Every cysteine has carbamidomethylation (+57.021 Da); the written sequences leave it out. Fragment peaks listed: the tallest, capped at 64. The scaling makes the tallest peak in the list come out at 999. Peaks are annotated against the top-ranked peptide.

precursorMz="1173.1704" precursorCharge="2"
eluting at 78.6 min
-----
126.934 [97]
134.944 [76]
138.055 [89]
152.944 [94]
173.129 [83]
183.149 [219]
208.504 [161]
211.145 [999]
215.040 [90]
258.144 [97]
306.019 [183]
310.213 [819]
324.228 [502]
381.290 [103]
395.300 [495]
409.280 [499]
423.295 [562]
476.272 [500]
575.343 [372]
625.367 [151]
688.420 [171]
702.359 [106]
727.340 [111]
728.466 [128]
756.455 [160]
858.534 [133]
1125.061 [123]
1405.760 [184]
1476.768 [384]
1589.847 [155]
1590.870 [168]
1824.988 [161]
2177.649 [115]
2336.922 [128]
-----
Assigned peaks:
183.15: a2
211.15: b2
258.14: y2-H2O
310.21: internal PLV
324.23: b3
395.30: a4
409.28: internal PLVV
423.30: b4
476.27: y4
575.34: y5
688.42: y6
728.47: a7
756.46: b7
858.53: y8
1405.76: y14
1476.77: y15
1589.85: y16
Leading candidate: LPLVVSFIASSSANTGLIVSLEK
How sure: fairly confident
Chemical formula: C107H181N25O33 | Calculated mass: 2344.3254 Da | Cleavages seen: 10 of 22 | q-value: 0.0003 | Precursor neutral mass: 2344.326 Da | Order not fixed by the main ion series: L1-P2, V5-F7, S10-T15, G16-L17, S20-K23

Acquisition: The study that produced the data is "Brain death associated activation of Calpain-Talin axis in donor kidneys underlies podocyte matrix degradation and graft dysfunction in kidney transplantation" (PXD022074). organism=Homo sapiens. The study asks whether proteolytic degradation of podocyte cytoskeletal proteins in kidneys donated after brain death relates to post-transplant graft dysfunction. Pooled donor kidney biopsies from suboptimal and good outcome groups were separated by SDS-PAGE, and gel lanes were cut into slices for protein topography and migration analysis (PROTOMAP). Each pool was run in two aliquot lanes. Conditions of this sample: run type: fraction series; material: kidney cortex biopsy, pooled; fraction: gel slice 23. Proteolysis: trypsin. Instrument for these spectra: Q Exactive HF.